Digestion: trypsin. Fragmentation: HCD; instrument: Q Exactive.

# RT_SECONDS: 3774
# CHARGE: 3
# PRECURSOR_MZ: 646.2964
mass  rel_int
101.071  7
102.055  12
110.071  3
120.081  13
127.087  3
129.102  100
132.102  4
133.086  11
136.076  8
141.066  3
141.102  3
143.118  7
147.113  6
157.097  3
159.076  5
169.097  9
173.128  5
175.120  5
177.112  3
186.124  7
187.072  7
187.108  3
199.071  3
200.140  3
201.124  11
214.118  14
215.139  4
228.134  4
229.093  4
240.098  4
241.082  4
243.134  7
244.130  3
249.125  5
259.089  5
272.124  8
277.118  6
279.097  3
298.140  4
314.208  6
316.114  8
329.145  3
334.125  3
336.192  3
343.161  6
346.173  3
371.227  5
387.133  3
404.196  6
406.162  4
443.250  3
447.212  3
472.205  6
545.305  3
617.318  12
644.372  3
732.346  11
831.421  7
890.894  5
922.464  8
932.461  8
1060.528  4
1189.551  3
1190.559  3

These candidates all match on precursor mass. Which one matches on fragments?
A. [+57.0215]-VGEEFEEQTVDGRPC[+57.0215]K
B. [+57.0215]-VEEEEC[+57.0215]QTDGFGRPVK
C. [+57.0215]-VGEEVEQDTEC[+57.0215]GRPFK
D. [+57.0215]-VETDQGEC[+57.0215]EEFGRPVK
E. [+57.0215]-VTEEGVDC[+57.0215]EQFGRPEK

A: [+57.0215]-VGEEFEEQTVDGRPC[+57.0215]K.

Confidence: fairly high, 85%
Fragment annotation: Imm-Q at 101.071 | Imm-E at 102.055 | Imm-F at 120.081 | a1 at 129.102 | y1 at 147.113 | b1 at 157.097 | GE-28 internal at 159.076 | TV-28 internal at 173.128 | a2 at 186.124 | GE internal at 187.072 | TV internal at 201.124 | b2 at 214.118 | EF-28 internal at 249.125 | VDG internal at 272.124 | EF internal at 277.118 | GEE internal at 316.114 | b3 at 343.161 | y3 at 404.196 | EEF internal at 406.162 | b4 at 472.205 | y5 at 617.318 | y6 at 732.346 | y7 at 831.421 | y15^2 at 890.894 | y8 at 932.461 | y9 at 1060.528